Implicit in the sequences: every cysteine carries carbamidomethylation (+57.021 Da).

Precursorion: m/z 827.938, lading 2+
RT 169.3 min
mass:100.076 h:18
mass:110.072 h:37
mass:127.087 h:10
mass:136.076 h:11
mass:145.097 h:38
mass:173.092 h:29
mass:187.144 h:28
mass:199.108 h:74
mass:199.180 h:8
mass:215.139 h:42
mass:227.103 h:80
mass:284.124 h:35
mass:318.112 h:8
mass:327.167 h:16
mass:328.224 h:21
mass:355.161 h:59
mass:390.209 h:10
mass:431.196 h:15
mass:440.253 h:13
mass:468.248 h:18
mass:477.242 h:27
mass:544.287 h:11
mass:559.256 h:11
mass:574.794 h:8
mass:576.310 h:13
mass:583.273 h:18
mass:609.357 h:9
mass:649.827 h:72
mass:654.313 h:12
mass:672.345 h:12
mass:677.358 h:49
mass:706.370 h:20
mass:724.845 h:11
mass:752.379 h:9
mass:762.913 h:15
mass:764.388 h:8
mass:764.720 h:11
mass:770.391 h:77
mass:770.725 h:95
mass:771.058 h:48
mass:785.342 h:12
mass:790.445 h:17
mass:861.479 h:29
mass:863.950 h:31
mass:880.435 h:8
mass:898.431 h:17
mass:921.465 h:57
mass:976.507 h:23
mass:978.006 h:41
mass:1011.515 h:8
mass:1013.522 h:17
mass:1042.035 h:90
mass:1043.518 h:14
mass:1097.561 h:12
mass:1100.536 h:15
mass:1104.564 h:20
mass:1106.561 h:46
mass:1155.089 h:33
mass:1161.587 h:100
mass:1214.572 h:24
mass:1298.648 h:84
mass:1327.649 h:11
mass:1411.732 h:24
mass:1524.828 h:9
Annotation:
* 136.076 = imm. Y
* 187.144 = a2
* 215.139 = b2
* 328.224 = b3
* 752.379 = y6
* 880.435 = y7
* 1043.518 = y8
* 1100.536 = y9
* 1214.572 = y10
* 1327.649 = y11
Best hit: TLLLNGYQTLEDFK
Confidence: very likely, 90%
PTMs: none
Molecular formula: C76H119N17O24
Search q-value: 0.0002
Specificity: one end was not made by the enzyme
Order taken from the database: T1-L2, T9-K14

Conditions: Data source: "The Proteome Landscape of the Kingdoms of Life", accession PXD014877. The digest was prepared with trypsin. Spectra were recorded on Q Exactive using HCD fragmentation.